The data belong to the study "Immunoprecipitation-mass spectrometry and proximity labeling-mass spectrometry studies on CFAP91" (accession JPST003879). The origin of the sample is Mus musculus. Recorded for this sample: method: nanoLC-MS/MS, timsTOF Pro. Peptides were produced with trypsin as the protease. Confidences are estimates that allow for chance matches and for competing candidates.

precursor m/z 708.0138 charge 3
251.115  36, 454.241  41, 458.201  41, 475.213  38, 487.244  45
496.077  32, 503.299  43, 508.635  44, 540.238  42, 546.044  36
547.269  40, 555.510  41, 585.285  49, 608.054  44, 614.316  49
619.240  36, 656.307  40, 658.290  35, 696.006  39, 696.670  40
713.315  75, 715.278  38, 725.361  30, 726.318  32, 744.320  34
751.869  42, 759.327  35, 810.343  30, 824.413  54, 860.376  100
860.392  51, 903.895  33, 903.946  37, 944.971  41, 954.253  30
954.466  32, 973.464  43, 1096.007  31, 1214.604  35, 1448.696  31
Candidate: [Carbamidomethyl]-GTTGTQASFLQLFEGDHQK
Conf.: 35%
Close rivals: something else [65%]
Fragment assignments:
y6	713.315
y7	860.392
y8	973.464
y8++	487.244
y10	1214.604
y12	1448.696
y14++	824.413
b5	475.213
y13-NH3++	751.869
y17-H2O++	944.971
b7-H2O	656.307
b8-NH3	744.320